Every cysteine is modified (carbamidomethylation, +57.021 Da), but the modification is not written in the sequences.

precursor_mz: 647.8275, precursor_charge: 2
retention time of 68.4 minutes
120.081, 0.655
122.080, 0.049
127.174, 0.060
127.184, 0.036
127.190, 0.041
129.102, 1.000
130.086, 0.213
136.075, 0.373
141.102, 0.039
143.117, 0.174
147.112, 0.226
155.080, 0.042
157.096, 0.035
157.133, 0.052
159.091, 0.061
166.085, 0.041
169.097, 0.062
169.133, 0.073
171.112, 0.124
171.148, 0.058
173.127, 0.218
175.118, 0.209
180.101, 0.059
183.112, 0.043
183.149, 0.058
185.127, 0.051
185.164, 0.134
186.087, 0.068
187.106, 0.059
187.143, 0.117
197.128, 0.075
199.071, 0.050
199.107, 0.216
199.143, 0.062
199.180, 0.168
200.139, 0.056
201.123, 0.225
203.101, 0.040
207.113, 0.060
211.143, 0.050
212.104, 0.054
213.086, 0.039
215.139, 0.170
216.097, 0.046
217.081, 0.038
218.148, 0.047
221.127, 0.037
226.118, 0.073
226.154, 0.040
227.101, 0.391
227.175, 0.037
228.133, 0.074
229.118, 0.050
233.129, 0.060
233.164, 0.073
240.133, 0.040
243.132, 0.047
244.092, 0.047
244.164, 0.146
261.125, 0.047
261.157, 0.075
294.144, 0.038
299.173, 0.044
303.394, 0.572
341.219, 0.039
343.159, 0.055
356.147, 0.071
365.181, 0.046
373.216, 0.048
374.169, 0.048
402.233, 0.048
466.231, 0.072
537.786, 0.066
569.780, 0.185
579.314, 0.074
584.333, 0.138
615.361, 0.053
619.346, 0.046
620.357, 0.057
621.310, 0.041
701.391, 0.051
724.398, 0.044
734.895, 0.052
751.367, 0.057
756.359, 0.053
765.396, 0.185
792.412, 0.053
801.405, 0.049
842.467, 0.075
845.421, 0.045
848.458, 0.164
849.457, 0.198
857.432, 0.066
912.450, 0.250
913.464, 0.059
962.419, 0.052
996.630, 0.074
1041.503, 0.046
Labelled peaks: y1 +K = 147.112; y2 +M[Oxidation] = 294.144; y3 +A = 365.181; y4 +T = 466.231; y5 +L = 579.314; y6 +W = 765.396; y8 +EF = 1041.503; y9^2 +P = 569.780; b2 +GV = 157.096; y1-NH3 = 130.086; y4-CH4SO = 402.233; y6-CH4SO = 701.391; y7-CH4SO = 848.458; y9-CH4SO^2 = 537.786; a2 = 129.102; a3 = 226.154; internal PEF = 374.169; immonium F = 120.081; immonium W = 159.091
Possible sequences: {"GVPEFWLTAM[Oxidation]K": "99%"}
PTMs: oxidation on M10 | Elemental formula: C61H91N13O16S | Calculated monoisotopic mass: 1293.6427 Da | Mass error: -1.8 ppm | Explained intensity: 31% | Precursor neutral mass: 1293.640 Da

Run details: The peptides result from digestion with trypsin. Tandem mass spectra were obtained by HCD.